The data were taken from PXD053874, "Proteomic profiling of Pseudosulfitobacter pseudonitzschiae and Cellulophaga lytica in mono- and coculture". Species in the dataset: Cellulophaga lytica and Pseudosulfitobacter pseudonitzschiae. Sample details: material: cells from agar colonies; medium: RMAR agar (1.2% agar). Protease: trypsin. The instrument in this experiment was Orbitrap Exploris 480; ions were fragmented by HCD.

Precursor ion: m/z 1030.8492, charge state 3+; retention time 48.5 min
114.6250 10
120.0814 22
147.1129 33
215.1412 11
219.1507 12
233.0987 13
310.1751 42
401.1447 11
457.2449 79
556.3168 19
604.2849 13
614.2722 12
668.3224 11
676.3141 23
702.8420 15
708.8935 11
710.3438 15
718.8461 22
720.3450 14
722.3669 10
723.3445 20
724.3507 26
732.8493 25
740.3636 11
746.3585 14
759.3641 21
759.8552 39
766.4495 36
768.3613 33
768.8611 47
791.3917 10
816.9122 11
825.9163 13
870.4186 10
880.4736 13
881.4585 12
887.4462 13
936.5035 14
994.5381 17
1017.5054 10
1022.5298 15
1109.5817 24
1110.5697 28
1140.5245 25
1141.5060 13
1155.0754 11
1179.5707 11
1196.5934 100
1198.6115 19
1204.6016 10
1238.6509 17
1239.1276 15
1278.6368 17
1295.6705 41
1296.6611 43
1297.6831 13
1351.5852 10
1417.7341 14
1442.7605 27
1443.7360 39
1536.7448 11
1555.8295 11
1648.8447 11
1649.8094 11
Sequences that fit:
#1 EMSANVLEHEPNLALFVSDNNPLVFYK - fairly confident
Modified residues: none; Elemental formula: C140H212N34O43S; Theoretical neutral mass: 3089.5168 Da; Explained intensity: 52%; Cleavages seen: 12 of 26; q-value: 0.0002; Protein: Release factor glutamine methyltransferase (prmC, F0RF97); Organism: Cellulophaga lytica; Measured neutral mass: 3089.526 Da
Interpreted peaks: 120.08 [immonium F], 147.11 [y1], 233.10 [a2], 310.18 [y2], 401.14 [b4-H2O], 457.24 [y3], 556.32 [y4], 614.27 [b6-H2O], 676.31 [b12 2+], 732.85 [b13 2+], 759.36 [b14-H2O 2+], 759.86 [b14-NH3 2+], 766.45 [y6], 768.36 [b14 2+], 768.86 [b14 2+ isotope], 994.54 [y8], 1109.58 [y9], 1179.57 [y10-NH3], 1196.59 [y10], 1278.64 [y11-NH3], 1295.67 [y11], 1351.59 [b12], 1555.83 [y13]